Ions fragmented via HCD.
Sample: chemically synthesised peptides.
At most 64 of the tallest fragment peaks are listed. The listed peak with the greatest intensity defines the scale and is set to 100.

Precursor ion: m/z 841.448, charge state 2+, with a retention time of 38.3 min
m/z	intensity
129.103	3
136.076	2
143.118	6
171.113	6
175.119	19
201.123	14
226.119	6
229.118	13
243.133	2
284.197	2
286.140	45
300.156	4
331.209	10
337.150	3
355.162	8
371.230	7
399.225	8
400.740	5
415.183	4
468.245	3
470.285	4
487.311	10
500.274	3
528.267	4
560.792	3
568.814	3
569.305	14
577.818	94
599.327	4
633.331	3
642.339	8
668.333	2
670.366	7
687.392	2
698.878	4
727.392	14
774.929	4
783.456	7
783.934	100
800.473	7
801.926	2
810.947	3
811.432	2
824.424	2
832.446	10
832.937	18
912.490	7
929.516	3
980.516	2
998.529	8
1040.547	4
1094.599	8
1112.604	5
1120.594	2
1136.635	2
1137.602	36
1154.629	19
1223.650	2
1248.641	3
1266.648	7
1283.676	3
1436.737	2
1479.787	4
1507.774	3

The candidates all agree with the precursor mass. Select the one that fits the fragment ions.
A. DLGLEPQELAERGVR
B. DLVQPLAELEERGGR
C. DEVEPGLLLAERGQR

The answer is A, DLGLEPQELAERGVR. Number of matched b and y ions: 19 for A, 5 for B and 3 for C.

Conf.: secure
Fragment assignments:
ion	m/z
internal-LG-28	143.118
internal-LG	171.113
y1	175.119
a2	201.123
internal-PQ	226.119
b2	229.118
internal-LE	243.133
internal-LGL	284.197
b3	286.140
internal-GLE	300.156
y3	331.209
internal-EPQ-18	337.150
internal-EPQ	355.162
a4	371.230
b4	399.225
y7(2+)	400.740
internal-LEPQ	468.245
y4-17	470.285
y4	487.311
a5	500.274
b5	528.267
y10-18(2+)	568.814
y10-17(2+)	569.305
y10(2+)	577.818
y5-17	599.327
y11-18(2+)	633.331
y11(2+)	642.339
y6-17	670.366
y6	687.392
y12(2+)	698.878
y13(2+)	727.392
y14-18(2+)	774.929
y14(2+)	783.934
y7	800.473
p-18(2+)	832.446
p-17(2+)	832.937
y8-17	912.490
y8	929.516
y9-17	1040.547
y10-17	1137.602
y10	1154.629
y11-17	1266.648
y11	1283.676
y13-17	1436.737
a14	1479.787
b14	1507.774